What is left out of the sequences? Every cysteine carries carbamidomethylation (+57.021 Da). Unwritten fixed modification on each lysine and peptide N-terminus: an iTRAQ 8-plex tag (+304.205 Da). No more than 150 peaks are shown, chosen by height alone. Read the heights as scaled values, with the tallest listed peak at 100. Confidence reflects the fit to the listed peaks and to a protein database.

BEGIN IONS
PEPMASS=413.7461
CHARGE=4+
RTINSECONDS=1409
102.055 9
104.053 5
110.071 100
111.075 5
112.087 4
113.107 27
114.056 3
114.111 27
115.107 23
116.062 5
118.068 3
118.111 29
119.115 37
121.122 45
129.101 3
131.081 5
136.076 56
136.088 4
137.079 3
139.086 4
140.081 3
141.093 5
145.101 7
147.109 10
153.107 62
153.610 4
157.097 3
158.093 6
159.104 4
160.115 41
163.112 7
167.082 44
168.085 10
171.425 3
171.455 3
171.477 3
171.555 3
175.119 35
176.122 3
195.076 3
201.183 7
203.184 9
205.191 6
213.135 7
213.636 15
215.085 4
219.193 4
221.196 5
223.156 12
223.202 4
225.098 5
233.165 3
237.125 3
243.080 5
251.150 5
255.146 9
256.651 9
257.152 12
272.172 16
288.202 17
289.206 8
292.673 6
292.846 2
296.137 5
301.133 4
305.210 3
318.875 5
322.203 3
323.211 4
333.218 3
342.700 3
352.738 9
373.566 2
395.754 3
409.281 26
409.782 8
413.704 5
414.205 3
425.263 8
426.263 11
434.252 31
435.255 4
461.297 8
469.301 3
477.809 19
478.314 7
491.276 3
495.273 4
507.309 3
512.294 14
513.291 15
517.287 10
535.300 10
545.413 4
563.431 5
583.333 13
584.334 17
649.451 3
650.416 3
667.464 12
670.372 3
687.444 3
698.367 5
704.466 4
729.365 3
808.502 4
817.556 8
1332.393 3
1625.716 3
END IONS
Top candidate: ETYHIKPR
ID confidence: 99%
Modifications: only the fixed ones; Theoretical neutral mass: 1650.9667 Da; Mass error: -6.9 ppm; Matched intensity: 51%; Bond coverage: 7 of 7; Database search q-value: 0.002; Protein: Peroxisomal bifunctional enzyme (EHHADH, A0A452E3C3); Position in protein: 605-612; Organism: Capra hircus
Labelled peaks:
y1 175.119
y2 272.172
y3 704.466
y3²⁺ 352.738
y4 817.556
y4²⁺ 409.281
y5²⁺ 477.809
y5³⁺ 318.875
b1 434.252
b2 535.300
b3 698.367
y1-NH3 158.093
y2-NH3 255.146
y3-NH3 687.444
y5-NH3²⁺ 469.301
b2-H2O 517.287
a2 507.309
a3 670.372
imm(E) 102.055
imm(H) 110.071
imm(R-NH3) 112.087
imm(Y) 136.076
intact tag 305.210
reporter ion 113.107
reporter ion 114.111
reporter ion 115.107
reporter ion 118.111
reporter ion 119.115
reporter ion 121.122
imm(H) iso1 111.075
imm(Y) iso1 137.079
y1 iso1 176.122
y4²⁺ iso1 409.782
b1 iso1 435.255
y5²⁺ iso1 478.314

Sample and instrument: Taxonomy: Capra hircus. Conditions of this sample: strain: Anhui white goat; material: ovary; itraq mix: prepubertal and pubertal ovaries. The digestion used trypsin. Instrument = Q Exactive HF.